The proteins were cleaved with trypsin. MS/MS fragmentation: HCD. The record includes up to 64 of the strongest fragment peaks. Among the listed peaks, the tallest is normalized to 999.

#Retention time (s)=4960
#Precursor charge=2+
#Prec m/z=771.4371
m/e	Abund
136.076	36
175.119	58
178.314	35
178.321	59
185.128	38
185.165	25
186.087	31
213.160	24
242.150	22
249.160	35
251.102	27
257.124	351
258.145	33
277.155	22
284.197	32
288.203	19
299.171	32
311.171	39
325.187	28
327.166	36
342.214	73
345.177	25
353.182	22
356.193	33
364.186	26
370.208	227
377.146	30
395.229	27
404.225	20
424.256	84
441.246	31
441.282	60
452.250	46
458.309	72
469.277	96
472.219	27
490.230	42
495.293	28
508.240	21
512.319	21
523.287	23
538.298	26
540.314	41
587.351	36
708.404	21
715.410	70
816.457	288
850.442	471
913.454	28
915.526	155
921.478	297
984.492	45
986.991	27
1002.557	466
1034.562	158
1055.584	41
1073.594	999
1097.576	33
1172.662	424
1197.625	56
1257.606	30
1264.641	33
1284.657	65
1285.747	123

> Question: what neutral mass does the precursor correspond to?
The calculation (m/z − 1.00728) × 2 returns 1540.860 Da.

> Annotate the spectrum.
ion	m/z
y1+ +R	175.119
y2+ +I	288.203
y4+ +GL	458.309
y5+ +E	587.351
y6+ +Q	715.410
y7+ +T	816.457
y8+ +V	915.526
y9+ +S	1002.557
y10+ +A	1073.594
y11+ +V	1172.662
y12+ +L	1285.747
b3+ +AGQ	257.124
b4+ +L	370.208
b5+ +V	469.277
b6+ +A	540.314
y4-NH3+	441.282
y10-H2O+	1055.584
b4-NH3+	353.182
b5-NH3+	452.250
b6-NH3+	523.287
b8-H2O+	708.404
a4+	342.214
a6+	512.319
internal-LV-CO	185.165
internal-GQ	186.087
internal-LV	213.160
internal-QL	242.150
internal-VAS	258.145
internal-LVA	284.197
internal-GQL	299.171

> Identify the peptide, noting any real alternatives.
AGQLVASVTQEGLIR, secure

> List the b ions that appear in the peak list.
b3, b4, b5 and b6.

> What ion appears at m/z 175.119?
The ion at m/z 175.119 is y1+, corresponding to the last residue (R), charge 1+.